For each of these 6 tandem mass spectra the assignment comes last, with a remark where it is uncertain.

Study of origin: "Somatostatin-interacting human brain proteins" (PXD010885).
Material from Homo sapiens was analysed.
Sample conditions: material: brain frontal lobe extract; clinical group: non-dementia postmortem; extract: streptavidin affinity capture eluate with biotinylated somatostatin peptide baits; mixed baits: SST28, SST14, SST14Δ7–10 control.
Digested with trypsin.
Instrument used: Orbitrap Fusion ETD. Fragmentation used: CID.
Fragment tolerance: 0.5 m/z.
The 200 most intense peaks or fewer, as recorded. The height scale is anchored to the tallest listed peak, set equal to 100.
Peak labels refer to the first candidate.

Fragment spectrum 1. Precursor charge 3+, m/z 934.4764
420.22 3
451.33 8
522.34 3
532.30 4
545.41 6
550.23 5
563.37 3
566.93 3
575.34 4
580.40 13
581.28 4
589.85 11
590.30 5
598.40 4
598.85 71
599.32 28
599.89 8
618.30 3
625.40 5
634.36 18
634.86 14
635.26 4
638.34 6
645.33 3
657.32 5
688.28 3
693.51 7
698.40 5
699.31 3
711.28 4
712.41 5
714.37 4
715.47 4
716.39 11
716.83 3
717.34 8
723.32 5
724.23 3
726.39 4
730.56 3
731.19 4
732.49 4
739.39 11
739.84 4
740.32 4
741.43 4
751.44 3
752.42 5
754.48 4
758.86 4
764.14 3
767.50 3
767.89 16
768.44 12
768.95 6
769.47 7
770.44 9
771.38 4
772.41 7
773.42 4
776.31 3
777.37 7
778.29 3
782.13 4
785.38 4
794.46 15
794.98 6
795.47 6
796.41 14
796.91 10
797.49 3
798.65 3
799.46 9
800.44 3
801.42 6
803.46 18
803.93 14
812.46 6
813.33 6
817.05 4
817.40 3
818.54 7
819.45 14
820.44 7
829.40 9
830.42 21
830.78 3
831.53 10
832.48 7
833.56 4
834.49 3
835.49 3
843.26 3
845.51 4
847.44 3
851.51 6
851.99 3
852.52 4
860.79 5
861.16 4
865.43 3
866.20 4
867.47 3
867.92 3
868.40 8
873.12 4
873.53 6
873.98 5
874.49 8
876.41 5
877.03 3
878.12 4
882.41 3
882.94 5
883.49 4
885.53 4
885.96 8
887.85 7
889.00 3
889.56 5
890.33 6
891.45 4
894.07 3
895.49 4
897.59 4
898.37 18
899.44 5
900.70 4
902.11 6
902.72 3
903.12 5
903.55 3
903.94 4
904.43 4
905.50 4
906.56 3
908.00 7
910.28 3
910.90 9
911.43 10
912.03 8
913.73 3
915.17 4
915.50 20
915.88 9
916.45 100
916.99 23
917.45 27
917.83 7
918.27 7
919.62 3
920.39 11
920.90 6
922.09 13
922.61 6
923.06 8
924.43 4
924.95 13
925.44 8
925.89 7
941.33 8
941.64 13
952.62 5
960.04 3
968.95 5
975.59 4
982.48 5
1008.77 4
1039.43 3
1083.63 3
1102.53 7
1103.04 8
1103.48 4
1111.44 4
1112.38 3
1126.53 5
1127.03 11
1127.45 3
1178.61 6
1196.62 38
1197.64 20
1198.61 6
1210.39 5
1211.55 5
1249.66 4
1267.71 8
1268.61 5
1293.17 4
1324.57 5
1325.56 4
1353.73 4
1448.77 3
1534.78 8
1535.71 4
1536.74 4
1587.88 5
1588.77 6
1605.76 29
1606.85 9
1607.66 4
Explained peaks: 580.40 (y2), 693.51 (y3), 794.46 (y4), 952.62 (y6), 1196.62 (y8), 598.85 (y8++), 1267.71 (y9), 739.39 (y11++), 796.41 (y13++), 911.43 (y15++), 1127.03 (y19++), 1324.57 (b13), 1605.76 (b16), 803.46 (b16++), 916.45 (b18-H2O++), 634.36 (b12++ or y9++), 767.89 (y12++ or b15++), 1534.78 (y12 or b15), 581.28 (y2 isotope), 1197.64 (y8 isotope), 1268.61 (y9 isotope), 1325.56 (b13 isotope), 1606.85 (b16 isotope)
Best match: YLSSVSSQETQGGPLAPM(ox)TGTIEK(itraq8)
ID confidence: 99%
Could also be: -
Mods: oxidation on M18 and an iTRAQ 8-plex tag on K24
Elemental formula: C113[13C]7H197N30[15N]O43S

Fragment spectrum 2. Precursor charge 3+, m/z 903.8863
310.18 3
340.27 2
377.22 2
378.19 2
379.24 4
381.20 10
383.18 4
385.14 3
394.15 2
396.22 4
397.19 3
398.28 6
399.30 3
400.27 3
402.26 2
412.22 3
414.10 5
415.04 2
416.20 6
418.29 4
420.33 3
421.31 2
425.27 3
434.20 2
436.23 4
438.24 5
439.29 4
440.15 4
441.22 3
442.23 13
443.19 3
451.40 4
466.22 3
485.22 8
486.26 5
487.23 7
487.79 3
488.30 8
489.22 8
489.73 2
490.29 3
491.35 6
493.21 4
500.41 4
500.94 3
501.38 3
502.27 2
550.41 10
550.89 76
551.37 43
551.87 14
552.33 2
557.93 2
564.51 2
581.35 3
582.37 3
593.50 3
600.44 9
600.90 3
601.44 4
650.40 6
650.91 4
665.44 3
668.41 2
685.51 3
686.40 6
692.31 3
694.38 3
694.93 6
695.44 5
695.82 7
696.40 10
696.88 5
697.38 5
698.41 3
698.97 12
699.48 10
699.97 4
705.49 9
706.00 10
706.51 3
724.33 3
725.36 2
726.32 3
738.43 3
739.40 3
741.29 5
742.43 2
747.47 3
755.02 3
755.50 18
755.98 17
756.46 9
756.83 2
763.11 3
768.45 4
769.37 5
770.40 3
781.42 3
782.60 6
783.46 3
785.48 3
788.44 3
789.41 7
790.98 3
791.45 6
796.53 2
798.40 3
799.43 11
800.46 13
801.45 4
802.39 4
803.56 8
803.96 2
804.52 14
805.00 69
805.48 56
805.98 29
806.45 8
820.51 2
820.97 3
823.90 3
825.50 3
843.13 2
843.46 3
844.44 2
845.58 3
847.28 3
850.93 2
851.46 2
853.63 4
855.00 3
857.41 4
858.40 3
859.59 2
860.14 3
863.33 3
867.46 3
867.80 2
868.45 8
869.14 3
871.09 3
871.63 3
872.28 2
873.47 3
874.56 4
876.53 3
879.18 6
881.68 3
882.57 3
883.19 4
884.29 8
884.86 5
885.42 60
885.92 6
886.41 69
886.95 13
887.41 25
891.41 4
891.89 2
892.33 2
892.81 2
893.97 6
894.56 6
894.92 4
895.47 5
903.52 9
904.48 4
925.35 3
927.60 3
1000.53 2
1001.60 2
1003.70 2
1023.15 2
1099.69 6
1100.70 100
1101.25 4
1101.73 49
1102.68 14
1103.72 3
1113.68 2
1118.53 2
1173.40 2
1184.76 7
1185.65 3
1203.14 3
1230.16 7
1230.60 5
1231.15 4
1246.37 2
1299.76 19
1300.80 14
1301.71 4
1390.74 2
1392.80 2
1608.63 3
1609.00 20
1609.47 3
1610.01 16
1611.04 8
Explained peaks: 451.40 (y1), 665.44 (y3), 1003.70 (y6), 1100.70 (y7), 550.89 (y7++), 600.44 (y8++), 705.49 (y10++), 418.29 (b1), 1000.53 (b6), 1113.68 (b7), 1184.76 (b8), 1299.76 (b9), 698.97 (b10++), 755.50 (b11++), 1609.00 (b12), 805.00 (b12++), 696.40 (y10-H2O++), 1185.65 (b8 isotope), 1300.80 (b9 isotope)
Best match: (itraq8)-LVNQQLLADPLVPPQLTIK(itraq8) picked at isotope +1
ID confidence: 65%
Could also be: -

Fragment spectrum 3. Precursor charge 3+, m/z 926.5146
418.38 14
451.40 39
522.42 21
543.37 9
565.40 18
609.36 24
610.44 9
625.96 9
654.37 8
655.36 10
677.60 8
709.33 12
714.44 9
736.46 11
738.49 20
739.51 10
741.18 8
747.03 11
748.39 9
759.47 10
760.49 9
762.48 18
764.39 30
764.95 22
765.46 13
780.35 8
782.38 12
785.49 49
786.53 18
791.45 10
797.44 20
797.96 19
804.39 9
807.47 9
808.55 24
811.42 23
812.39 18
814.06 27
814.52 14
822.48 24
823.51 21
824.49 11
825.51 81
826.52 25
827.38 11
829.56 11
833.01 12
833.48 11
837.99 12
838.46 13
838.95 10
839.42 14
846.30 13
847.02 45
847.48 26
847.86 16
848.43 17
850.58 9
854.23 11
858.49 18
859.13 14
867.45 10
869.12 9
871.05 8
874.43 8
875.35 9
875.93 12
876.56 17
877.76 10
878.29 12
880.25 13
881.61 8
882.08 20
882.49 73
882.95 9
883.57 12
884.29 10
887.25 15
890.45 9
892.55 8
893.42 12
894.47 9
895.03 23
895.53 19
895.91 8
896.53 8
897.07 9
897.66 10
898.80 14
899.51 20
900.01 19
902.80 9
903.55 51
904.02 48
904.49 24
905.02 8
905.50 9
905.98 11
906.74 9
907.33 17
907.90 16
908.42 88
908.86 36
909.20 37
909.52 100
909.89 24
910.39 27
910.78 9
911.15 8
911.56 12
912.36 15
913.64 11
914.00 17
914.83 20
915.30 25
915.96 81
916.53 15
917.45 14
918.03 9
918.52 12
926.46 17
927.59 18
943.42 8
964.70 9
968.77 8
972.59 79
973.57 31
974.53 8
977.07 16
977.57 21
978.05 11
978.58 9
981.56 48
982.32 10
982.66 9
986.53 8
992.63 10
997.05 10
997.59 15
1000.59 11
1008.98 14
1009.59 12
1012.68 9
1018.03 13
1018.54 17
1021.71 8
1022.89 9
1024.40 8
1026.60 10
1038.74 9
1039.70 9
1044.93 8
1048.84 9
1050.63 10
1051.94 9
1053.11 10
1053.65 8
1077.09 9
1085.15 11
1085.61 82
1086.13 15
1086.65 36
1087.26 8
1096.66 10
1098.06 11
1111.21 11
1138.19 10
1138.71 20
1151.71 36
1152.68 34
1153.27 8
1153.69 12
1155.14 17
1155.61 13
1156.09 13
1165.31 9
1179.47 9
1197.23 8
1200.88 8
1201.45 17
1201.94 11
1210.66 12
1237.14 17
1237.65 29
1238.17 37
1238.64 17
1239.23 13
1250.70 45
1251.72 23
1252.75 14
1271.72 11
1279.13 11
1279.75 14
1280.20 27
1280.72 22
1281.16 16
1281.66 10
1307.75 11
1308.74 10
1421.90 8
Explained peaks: 451.40 (y1), 522.42 (y2), 609.36 (y3), 738.49 (y4), 825.51 (y5), 972.59 (y6), 1085.61 (y7), 764.39 (y12++), 814.06 (y13++), 997.05 (y17++), 418.38 (b1), 565.40 (b2), 785.49 (b4), 882.49 (b5), 981.56 (b6), 1151.71 (b8), 1250.70 (b9), 1307.75 (b10), 654.37 (b10++), 1421.90 (b11), 847.02 (b14++), 903.55 (b15++), 977.07 (b16++), 1085.15 (b18++), 610.44 (y3 isotope), 739.51 (y4 isotope), 786.53 (b4 isotope), 826.52 (y5 isotope), 973.57 (y6 isotope), 1251.72 (b9 isotope), 1308.74 (b10 isotope)
Best match: (itraq8)-IFGYPVGIVGNN(deam)GVLFSESAK(itraq8)
ID confidence: 75%
Could also be: (itraq8)-IFGYPVGIVGN(deam)NGVLFSESAK(itraq8) (prob. 15%)

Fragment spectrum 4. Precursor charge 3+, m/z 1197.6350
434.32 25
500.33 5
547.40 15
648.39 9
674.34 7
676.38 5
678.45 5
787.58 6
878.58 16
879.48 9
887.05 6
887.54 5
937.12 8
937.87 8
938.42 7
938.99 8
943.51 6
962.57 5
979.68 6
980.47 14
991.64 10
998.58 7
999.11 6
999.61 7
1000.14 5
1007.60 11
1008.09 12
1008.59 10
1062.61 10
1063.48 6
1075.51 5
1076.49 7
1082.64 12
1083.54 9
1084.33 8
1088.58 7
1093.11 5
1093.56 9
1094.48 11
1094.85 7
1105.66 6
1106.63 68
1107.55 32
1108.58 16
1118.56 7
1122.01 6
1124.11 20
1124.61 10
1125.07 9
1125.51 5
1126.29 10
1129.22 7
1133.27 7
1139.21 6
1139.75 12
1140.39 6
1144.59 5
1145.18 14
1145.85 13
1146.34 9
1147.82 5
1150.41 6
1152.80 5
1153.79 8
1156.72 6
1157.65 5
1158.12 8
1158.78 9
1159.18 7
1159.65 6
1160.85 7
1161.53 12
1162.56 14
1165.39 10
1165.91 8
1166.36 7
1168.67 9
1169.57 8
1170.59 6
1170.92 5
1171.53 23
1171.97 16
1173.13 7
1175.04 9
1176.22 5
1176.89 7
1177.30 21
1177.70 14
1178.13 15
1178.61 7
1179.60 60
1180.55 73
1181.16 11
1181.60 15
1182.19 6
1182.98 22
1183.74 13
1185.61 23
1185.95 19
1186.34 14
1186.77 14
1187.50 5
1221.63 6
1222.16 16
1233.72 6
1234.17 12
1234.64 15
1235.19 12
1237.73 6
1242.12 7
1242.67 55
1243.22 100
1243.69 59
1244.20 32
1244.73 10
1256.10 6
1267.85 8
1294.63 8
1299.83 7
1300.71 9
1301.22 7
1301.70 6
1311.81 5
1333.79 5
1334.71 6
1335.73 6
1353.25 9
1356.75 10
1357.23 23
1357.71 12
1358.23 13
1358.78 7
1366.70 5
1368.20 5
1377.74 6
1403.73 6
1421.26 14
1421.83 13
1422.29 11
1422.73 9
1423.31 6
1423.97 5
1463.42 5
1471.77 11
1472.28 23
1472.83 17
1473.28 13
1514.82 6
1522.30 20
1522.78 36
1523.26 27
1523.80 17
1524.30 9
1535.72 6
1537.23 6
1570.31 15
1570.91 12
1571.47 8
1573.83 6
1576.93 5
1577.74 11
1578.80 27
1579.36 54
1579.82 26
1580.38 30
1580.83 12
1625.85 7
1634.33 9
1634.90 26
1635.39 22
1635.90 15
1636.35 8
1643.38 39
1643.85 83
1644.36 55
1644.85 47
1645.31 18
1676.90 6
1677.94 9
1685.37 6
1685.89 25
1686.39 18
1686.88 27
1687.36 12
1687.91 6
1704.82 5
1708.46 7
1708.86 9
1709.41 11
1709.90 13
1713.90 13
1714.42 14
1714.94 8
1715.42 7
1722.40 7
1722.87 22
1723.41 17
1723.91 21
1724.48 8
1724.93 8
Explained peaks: 674.34 (y5), 787.58 (y6), 1685.89 (y11), 887.05 (y12++), 1007.60 (y14++), 1185.61 (y17++), 1243.22 (y18++), 1300.71 (y19++), 1357.23 (y20++), 1421.83 (y21++), 1472.28 (y22++), 1522.78 (y23++), 1579.36 (y24++), 434.32 (b1), 547.40 (b2), 648.39 (b3), 878.58 (b5), 991.64 (b6), 1106.63 (b7), 1221.63 (b8), 1335.73 (b9), 1577.74 (b11), 1708.86 (b24++), 1088.58 (b7-H2O), 879.48 (b5 isotope), 1107.55 (b7 isotope)
Best match: (itraq8)-ELTTEIDN(deam)NIEQISSYK(itraq8)SEITELRR
ID confidence: 60%
Could also be: (itraq8)-ELTTEIDNN(deam)IEQISSYK(itraq8)SEITELRR (prob. 20%); (itraq8)-ELTTEIDNNIEQ(deam)ISSYK(itraq8)SEITELRR (prob. 5%)
The peaks do not settle the modification site.

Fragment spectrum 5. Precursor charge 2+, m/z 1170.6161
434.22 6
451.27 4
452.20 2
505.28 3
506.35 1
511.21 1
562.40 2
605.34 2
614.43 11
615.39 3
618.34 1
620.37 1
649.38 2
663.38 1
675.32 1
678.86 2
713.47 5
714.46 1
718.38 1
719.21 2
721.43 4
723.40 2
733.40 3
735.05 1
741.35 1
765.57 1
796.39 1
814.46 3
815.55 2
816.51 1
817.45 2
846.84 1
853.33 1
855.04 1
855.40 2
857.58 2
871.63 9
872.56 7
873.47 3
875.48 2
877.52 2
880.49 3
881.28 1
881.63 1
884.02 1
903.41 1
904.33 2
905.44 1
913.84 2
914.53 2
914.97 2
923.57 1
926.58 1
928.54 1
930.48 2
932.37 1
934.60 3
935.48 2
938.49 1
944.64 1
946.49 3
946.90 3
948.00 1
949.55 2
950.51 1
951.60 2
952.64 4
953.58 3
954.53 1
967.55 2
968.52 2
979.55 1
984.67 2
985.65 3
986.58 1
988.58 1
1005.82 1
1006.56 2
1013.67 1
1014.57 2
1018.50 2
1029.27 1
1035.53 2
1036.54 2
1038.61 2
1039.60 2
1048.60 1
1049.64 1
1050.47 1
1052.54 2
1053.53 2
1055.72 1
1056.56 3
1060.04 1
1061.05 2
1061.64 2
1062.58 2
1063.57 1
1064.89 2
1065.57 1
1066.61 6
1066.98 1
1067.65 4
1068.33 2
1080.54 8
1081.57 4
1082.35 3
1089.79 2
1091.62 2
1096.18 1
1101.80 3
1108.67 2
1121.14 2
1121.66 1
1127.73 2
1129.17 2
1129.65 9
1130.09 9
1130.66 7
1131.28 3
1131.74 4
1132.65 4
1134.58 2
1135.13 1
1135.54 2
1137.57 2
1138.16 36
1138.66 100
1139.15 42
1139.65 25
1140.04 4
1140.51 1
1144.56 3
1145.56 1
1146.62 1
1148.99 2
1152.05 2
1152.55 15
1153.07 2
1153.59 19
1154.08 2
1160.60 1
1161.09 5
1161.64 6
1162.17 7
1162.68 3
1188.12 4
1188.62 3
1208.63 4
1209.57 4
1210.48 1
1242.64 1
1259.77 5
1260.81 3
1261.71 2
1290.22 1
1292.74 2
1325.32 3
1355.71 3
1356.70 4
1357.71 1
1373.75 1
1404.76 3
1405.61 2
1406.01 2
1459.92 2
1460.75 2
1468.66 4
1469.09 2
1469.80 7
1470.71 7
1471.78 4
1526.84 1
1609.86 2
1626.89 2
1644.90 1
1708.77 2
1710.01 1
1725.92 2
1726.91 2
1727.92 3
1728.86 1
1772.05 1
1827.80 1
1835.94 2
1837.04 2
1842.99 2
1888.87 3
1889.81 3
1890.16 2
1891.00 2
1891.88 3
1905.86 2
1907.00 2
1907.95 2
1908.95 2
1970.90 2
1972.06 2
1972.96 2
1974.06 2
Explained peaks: 451.27 (y1), 614.43 (y2), 713.47 (y3), 814.46 (y4), 871.63 (y5), 984.67 (y6), 1131.74 (y7), 1835.94 (y14), 434.22 (b1), 505.28 (b2), 733.40 (b5), 880.49 (b6), 1080.54 (b8), 1209.57 (b9), 1356.70 (b10), 1469.80 (b11), 1726.91 (b14), 949.55 (b7-H2O), 1609.86 (b13-H2O), 1161.64 (p-H2O++), 506.35 (b2 isotope), 615.39 (y2 isotope), 714.46 (y3 isotope), 1081.57 (b8 isotope), 1210.48 (b9 isotope), 1357.71 (b10 isotope), 1470.71 (b11 isotope), 1727.92 (b14 isotope), 1837.04 (y14 isotope)
Best match: (itraq8)-EAGGNM(ox)SIQ(deam)FLGTVYK(itraq8)
ID confidence: 90%
Could also be: -
Mods: an iTRAQ 8-plex tag on the N-terminus, oxidation on M6, deamidation on Q9 and an iTRAQ 8-plex tag on K16
Elemental formula: C90[13C]14H166N24[15N]2O32S

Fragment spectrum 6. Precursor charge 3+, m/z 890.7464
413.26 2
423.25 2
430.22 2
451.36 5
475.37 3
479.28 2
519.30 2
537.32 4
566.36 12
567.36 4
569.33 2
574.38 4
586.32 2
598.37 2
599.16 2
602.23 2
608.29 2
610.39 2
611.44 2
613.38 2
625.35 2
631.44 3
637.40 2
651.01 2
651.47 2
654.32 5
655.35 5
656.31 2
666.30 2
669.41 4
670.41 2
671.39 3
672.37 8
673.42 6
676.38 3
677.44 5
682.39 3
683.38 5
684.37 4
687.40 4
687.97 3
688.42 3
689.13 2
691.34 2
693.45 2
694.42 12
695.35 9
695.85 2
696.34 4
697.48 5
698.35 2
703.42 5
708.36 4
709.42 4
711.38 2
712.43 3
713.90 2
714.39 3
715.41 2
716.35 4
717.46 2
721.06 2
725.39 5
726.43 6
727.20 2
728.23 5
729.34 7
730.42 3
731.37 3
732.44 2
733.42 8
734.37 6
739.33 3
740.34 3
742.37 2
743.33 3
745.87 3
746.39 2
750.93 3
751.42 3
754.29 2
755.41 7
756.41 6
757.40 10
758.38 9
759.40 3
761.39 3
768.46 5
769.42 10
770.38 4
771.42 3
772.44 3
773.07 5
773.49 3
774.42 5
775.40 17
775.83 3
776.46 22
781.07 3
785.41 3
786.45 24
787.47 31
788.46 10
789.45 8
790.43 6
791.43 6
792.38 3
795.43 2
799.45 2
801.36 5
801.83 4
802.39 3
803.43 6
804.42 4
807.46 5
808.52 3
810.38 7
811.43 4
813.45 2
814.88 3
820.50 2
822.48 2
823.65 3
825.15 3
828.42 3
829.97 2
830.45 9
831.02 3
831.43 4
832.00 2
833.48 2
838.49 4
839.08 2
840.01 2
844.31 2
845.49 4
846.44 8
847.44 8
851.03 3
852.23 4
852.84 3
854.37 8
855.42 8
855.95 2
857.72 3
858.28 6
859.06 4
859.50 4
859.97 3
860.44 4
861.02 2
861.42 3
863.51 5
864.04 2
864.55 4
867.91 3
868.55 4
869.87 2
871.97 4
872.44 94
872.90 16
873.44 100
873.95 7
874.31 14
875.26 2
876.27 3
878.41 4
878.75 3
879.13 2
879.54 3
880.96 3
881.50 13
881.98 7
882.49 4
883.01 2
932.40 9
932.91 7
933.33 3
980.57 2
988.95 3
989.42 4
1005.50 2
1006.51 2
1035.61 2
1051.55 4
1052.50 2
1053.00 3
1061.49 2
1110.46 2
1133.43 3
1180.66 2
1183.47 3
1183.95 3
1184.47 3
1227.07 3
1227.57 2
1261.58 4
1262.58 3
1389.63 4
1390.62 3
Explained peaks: 451.36 (y1), 566.36 (y2), 694.42 (y3), 807.46 (y4), 1051.55 (y6), 1180.66 (y7), 769.42 (y10++), 1005.50 (b5), 1261.58 (b7), 1389.63 (b8), 932.40 (b12++), 567.36 (y2 isotope), 808.52 (y4 isotope), 1006.51 (b5 isotope), 1052.50 (y6 isotope), 1262.58 (b7 isotope), 1390.62 (b8 isotope)
Best match: (itraq8)-FQS(ph)EEQQQTEDELQDK(itraq8)
ID confidence: 70%
Could also be: -